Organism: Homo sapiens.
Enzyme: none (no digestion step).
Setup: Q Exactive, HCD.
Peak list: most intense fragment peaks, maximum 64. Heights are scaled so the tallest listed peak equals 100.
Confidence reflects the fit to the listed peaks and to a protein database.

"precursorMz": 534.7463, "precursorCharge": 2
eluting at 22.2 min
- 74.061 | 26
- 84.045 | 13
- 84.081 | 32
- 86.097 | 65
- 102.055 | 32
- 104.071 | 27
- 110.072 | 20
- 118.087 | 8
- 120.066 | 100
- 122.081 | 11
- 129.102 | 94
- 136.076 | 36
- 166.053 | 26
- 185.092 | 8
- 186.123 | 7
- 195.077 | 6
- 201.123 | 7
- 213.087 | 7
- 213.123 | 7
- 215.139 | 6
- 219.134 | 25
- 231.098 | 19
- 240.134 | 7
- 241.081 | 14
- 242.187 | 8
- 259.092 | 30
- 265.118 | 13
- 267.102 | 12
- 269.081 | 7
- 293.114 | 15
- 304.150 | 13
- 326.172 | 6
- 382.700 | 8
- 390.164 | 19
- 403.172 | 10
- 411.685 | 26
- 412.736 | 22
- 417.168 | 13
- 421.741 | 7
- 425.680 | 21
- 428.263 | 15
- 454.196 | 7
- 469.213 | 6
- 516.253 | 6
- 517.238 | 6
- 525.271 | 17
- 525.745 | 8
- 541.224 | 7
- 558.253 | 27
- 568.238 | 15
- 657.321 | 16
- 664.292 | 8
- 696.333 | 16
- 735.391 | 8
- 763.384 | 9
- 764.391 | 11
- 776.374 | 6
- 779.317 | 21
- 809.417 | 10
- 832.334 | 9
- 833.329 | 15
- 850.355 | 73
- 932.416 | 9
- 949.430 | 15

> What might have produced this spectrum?
YEKENDAVT
Estimated confidence: high
Alternatives: none close

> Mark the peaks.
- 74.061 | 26 imm(T)
- 84.045 | 13 imm(E-H2O)
- 84.081 | 32 imm(K-NH3)
- 86.097 | 65 ?
- 102.055 | 32 y(1)-H2O
- 104.071 | 27 ?
- 110.072 | 20 ?
- 118.087 | 8 ?
- 120.066 | 100 y(1)
- 122.081 | 11 ?
- 129.102 | 94 ?
- 136.076 | 36 imm(Y)
- 166.053 | 26 ?
- 185.092 | 8 ?
- 186.123 | 7 ?
- 195.077 | 6 ?
- 201.123 | 7 y(2)-H2O
- 213.087 | 7 ?
- 213.123 | 7 ?
- 215.139 | 6 ?
- 219.134 | 25 y(2)
- 231.098 | 19 ?
- 240.134 | 7 ?
- 241.081 | 14 ?
- 242.187 | 8 ?
- 259.092 | 30 ?
- 265.118 | 13 a(2)
- 267.102 | 12 ?
- 269.081 | 7 ?
- 293.114 | 15 b(2)
- 304.150 | 13 ?
- 326.172 | 6 ?
- 382.700 | 8 ?
- 390.164 | 19 b(6)++
- 403.172 | 10 ?
- 411.685 | 26 ?
- 412.736 | 22 ?
- 417.168 | 13 b(7)-NH3++
- 421.741 | 7 ?
- 425.680 | 21 b(7)++
- 428.263 | 15 ?
- 454.196 | 7 ?
- 469.213 | 6 ?
- 516.253 | 6 ?
- 517.238 | 6 ?
- 525.271 | 17 ?
- 525.745 | 8 precursor-H2O++
- 541.224 | 7 ?
- 558.253 | 27 ?
- 568.238 | 15 ?
- 657.321 | 16 ?
- 664.292 | 8 b(5)
- 696.333 | 16 ?
- 735.391 | 8 ?
- 763.384 | 9 ?
- 764.391 | 11 ?
- 776.374 | 6 y(7)
- 779.317 | 21 b(6)
- 809.417 | 10 ?
- 832.334 | 9 b(7)-H2O
- 833.329 | 15 b(7)-NH3
- 850.355 | 73 b(7)
- 932.416 | 9 b(8)-NH3
- 949.430 | 15 b(8)

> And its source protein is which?
Vacuolar protein sorting-associated protein 35 (VPS35, Q96QK1), residues 731 to 739.